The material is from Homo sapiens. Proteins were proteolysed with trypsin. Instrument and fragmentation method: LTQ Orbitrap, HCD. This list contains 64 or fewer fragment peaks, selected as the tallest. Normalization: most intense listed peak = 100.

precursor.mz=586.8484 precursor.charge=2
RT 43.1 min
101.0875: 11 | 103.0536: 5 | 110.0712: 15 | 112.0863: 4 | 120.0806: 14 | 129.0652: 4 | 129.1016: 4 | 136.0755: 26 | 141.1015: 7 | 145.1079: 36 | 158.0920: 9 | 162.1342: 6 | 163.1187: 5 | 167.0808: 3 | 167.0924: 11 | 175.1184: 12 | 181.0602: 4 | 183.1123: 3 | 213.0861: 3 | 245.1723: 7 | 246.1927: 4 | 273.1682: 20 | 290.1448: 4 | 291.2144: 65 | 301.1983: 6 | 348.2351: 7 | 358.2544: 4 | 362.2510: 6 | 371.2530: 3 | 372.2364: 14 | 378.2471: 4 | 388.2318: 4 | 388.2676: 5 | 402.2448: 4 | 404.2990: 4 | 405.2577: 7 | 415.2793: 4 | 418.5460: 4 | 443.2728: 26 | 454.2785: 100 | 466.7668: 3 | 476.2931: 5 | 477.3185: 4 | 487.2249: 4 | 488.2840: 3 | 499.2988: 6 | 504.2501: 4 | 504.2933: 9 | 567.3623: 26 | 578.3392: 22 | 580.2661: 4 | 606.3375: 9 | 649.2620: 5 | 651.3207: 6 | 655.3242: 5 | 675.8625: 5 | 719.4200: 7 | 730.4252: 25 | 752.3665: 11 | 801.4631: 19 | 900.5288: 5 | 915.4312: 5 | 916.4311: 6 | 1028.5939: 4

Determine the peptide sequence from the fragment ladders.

Precursor record: m/z 586.8484 | charge 2+ | neutral mass 1171.682 Da.

We read the y series from the C-terminus, starting from water plus a proton (19.018):
y1 291.2144: +272.1966 = K(+144.10)
y2 454.2785: +163.0641 = Y
y3 567.3623: +113.0838 = L/I
y4 730.4252: +163.0629 = Y
y5 801.4631: +71.0379 = A
y6 900.5288: +99.0657 = V
MH+ exceeds the last y ion by 272.16, corresponding to Q with the terminal +144.10

b ladder (N-terminus first), start = proton (1.007):
b1 273.1682: +272.1609 = Q with the terminal +144.10
b2 372.2364: +99.0682 = V
b3 443.2728: +71.0364 = A
b4 606.3375: +163.0647 = Y
b5 719.4200: +113.0825 = L/I
MH+ minus water minus the last b ion: 435.26 = tentatively K(+144.10) + Y, order unknown

Peptide match (+144.10)-QVAYIYK(+144.10); calc. mass 1171.684 Da. The masses do not tell L from I, so that choice is not read from the ladders.

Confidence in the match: 0.99
Peak identities:
m/z 136.0755: immonium Y
m/z 145.1079: whole tag
m/z 245.1723: a1
m/z 273.1682: b1
m/z 291.2144: y1
m/z 372.2364: b2
m/z 415.2793: a3
m/z 443.2728: b3
m/z 454.2785: y2
m/z 567.3623: y3
m/z 578.3392: precursor-NH3(2+)
m/z 606.3375: b4
m/z 719.4200: b5
m/z 730.4252: y4
m/z 801.4631: y5
m/z 900.5288: y6